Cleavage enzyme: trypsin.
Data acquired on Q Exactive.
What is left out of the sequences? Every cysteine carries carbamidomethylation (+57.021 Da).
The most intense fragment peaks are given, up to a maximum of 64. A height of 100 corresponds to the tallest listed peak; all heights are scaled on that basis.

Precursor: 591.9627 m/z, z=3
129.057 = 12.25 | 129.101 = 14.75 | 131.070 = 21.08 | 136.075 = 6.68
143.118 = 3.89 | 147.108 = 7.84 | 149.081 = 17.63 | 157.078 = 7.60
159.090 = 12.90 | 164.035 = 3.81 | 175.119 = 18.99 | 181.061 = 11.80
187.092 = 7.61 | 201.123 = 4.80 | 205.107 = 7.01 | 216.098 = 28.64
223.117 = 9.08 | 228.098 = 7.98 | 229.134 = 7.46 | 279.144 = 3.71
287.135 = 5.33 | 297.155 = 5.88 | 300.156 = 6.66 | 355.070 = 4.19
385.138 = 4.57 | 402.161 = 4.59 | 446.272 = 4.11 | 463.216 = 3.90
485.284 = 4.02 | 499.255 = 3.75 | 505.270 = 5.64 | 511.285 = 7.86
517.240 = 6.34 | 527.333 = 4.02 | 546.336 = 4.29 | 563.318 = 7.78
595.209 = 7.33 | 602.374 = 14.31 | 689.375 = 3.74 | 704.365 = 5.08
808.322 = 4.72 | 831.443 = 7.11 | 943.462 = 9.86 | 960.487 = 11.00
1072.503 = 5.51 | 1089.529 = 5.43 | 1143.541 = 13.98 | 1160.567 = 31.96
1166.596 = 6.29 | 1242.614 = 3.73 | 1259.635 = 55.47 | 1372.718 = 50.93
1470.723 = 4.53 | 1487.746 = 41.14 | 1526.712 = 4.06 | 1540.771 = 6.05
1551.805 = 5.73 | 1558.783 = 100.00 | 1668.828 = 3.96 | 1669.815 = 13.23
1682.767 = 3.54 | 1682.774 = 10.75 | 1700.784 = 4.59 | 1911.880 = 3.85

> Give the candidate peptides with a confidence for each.
SQADIVAEENDRALSR
Confidence in the match: confident, 99%

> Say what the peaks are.
175.119 is y1, 446.272 is y4, 602.374 is y5, 831.443 is y7, 960.487 is y8, 1089.529 is y9, 1160.567 is y10, 1259.635 is y11, 1372.718 is y12, 1487.746 is y13, 1558.783 is y14, 216.098 is b2, 287.135 is b3, 402.161 is b4, 943.462 is y8-NH3, 1072.503 is y9-NH3, 1143.541 is y10-NH3, 1242.614 is y11-NH3, 1470.723 is y13-NH3, 1540.771 is y14-H2O, 1668.828 is y15-H2O, 1669.815 is y15-NH3, 385.138 is b4-NH3, 201.123 is int(LS), 300.156 is int(ADI)

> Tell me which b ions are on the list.
b2, b3 and b4.

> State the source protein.
Spatacsin C-terminal domain-containing protein (LOC112288036, A0A2K1JYX4, Physcomitrium patens), residues 2681 to 2696; number of other genes with the same peptide: 1.

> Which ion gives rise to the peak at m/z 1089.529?
The ion y9 gives the peak at m/z 1089.529; it corresponds to the last 9 residues (EENDRALSR), charge 1+.